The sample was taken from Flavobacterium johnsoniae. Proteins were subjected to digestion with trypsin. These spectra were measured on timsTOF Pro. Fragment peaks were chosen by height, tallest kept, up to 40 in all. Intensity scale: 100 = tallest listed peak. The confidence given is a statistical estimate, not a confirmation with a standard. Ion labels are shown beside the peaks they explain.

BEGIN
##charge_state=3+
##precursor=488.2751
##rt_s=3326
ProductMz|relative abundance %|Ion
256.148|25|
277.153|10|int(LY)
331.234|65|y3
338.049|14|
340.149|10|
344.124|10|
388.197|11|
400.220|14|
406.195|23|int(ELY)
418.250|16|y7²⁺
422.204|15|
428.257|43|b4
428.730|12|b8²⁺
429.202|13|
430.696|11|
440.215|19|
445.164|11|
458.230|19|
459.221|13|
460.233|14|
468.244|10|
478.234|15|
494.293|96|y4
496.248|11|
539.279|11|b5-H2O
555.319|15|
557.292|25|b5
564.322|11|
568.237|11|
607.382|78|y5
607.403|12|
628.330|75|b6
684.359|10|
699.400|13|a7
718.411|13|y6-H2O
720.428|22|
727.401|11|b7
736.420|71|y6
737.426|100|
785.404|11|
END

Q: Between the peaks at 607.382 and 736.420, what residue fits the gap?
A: For a gap of 129.038, the match is glutamate (E), with residue mass 129.043.

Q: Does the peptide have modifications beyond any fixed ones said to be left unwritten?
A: None.

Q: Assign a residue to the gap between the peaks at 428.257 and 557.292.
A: Gap 129.035: glutamate (E), residue mass 129.043.

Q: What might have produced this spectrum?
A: AKEVEAVELYALK (confidence 0.99)

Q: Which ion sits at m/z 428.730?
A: m/z 428.730 is b8²⁺: the first 8 residues (AKEVEAVE), charge 2+.

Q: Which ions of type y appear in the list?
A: y3, y4, y5, y6 and y7.

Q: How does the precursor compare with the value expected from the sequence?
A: The m/z calculates to 488.2766, so the error is -3.0 ppm.